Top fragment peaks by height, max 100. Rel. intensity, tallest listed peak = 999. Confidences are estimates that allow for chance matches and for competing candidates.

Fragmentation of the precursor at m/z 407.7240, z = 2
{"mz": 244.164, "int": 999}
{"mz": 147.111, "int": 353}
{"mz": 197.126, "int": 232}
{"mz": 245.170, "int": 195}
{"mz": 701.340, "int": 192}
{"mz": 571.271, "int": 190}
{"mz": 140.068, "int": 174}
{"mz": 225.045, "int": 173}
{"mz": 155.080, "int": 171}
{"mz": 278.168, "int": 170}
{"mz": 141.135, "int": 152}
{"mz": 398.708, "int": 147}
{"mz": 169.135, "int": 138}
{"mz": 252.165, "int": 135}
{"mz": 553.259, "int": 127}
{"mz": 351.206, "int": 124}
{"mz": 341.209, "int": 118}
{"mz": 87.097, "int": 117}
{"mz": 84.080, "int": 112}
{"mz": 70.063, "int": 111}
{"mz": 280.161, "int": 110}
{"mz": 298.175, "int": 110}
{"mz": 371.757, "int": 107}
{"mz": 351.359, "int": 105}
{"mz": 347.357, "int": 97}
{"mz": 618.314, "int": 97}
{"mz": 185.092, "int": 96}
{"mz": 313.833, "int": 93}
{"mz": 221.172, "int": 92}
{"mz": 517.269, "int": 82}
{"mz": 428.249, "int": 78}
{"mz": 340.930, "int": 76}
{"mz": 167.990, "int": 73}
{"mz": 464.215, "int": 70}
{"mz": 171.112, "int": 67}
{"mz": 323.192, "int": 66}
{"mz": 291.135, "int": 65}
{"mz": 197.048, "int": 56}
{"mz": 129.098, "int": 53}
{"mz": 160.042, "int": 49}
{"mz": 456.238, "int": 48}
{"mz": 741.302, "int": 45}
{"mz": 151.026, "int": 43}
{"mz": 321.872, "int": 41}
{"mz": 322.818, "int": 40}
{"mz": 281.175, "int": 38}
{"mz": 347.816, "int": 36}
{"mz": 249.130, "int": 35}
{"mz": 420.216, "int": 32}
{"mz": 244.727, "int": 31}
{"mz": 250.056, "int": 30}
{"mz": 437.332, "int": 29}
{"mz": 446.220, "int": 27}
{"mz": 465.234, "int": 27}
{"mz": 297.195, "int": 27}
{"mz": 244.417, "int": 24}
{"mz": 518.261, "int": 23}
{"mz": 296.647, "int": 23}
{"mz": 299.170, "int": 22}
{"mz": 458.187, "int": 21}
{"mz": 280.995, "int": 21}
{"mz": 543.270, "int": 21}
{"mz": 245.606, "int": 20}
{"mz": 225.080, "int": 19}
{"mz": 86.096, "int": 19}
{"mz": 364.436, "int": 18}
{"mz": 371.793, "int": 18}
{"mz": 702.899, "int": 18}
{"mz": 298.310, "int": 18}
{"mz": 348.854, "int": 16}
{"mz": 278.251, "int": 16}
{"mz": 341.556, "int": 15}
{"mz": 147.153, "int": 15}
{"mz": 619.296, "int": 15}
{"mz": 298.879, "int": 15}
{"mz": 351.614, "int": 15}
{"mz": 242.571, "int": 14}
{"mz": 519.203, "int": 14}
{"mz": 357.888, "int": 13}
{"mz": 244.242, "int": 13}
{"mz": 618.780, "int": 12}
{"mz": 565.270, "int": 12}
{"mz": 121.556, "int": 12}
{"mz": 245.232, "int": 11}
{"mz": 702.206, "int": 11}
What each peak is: y1 (147.111) | y2 (244.164) | y4 (446.220) | y5 (517.269) | y6 (618.314) | b2 (197.126) | b3 (298.175) | b5 (456.238) | b6 (571.271) | b3-H2O (280.161) | b4-H2O (351.206) | b6-H2O (553.259) | a2 (169.135) | a5 (428.249) | p-H2O++ (398.708) | immonium P (70.063) | immonium K-NH3 (84.080) | immonium L/I (86.096)
Assignment: [Delta:H(2)C(2)]-LGTASDPK
Confidence in the match: weak

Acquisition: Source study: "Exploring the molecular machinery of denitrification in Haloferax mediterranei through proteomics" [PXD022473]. Sample: Haloferax mediterranei ATCC 33500. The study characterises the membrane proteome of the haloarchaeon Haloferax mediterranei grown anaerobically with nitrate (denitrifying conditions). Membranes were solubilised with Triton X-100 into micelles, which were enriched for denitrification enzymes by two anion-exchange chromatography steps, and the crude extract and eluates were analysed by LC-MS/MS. The sample: strain: R-4 (ATCC 33500); material: membrane fraction (detergent micelles); genotype: wild type; treatment: anaerobic with 50 mM nitrate (denitrifying); time: 6 days anaerobic incubation; medium: 20% salt water with 0.5% yeast extract; extract: Triton X-100 solubilised membrane proteins; method: reversed-phase peptide LC, positive ESI QTOF, Auto MS/MS. Peptides were produced with trypsin as the protease. How were the ions fragmented? By CID.